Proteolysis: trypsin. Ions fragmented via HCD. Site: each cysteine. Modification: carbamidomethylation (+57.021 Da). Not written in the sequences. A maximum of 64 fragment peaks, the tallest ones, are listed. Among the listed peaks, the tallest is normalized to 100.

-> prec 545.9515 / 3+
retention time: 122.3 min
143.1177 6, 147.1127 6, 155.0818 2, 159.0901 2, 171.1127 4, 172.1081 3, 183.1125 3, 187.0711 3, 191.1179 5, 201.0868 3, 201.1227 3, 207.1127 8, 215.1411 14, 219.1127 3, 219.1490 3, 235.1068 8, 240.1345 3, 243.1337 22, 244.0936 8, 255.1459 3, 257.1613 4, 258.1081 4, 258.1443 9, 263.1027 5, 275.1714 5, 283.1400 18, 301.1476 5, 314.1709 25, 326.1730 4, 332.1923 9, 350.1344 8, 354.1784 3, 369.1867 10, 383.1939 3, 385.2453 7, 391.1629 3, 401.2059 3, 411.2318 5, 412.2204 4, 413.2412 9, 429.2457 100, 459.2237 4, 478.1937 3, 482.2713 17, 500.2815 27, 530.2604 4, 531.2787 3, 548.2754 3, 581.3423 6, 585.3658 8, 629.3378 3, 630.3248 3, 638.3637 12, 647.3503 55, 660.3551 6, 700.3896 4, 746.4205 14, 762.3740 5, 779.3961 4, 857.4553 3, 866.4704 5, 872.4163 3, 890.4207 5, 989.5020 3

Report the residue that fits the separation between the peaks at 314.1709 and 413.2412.
Observed difference: 99.0703. Matching residue: valine (V). Residue mass: 99.0684.

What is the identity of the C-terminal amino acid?
That is lysine (K).

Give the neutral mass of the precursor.
The value is 1634.833 Da, the product of (m/z − 1.00728) and 3.

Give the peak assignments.
ion	m/z
internal AV-CO	143.1177
y1+	147.1127
internal PG	155.0818
internal AV	171.1127
internal FA-CO	191.1179
internal EA	201.0868
internal SF-CO	207.1127
a2+	215.1411
internal FA	219.1127
internal SF	235.1068
b2+	243.1337
internal DQ	244.0936
y2-H2O+	257.1613
y2-NH3+	258.1443
internal FD	263.1027
y2+	275.1714
internal PGQ	283.1400
b3+	314.1709
y3+	332.1923
internal SFD	350.1344
internal APGQ	354.1784
a4+	385.2453
internal FDQ	391.1629
y4-H2O+	411.2318
y4-NH3+	412.2204
b4+	413.2412
y4+	429.2457
internal SFDQ	478.1937
b6-H2O+	629.3378
y6-NH3+	630.3248
y7+	746.4205
b7+	762.3740
y8-NH3+	857.4553
b8-H2O+	872.4163
b8+	890.4207
b9+	989.5020

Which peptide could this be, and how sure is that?
LEAVSFDQVFAPGQK, 99%
Probably mixed in: RPDIVGLDAAILMHPM(+15.99)VWK, charge 4, m/z 545.30; its peaks: b3+ 369.1867, b4+ 482.2713, b5+ 581.3423, b6+ 638.3637, b8+ 866.4704